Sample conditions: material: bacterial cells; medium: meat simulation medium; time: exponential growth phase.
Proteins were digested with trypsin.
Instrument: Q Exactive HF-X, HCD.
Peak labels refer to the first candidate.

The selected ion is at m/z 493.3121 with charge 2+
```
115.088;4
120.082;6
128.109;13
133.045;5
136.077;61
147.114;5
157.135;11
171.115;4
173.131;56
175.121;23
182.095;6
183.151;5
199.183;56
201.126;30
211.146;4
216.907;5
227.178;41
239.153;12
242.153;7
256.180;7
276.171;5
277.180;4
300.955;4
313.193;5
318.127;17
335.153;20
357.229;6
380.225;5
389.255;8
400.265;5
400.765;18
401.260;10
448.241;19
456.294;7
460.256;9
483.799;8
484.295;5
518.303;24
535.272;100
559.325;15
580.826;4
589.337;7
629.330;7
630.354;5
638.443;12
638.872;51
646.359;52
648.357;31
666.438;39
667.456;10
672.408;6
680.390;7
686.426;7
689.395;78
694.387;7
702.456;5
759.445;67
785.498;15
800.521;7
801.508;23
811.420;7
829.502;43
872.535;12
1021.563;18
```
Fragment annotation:
y1 175.121
a2 199.183
b2 227.178
y2 276.171
y6++ 380.225
y3 389.255
y4 518.303
y5-NH3 629.330
y5 646.359
y6 759.445
y7 872.535
Top hit: LLIQEITR
How sure: 99%
Alternative assignments: n/a
PTMs: none
Molecular formula: C44H80N12O13
Calculated monoisotopic mass: 984.5968 Da
Precursor error: +13.0 ppm
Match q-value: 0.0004
From protein: ABC transporter ATP-binding protein (C122C_1790, A0A9Q3SYL1)
Protein positions: 109-116
Protein's organism: Leuconostoc gasicomitatum
Precursor neutral mass: 984.610 Da
Residues whose order the peaks leave open: none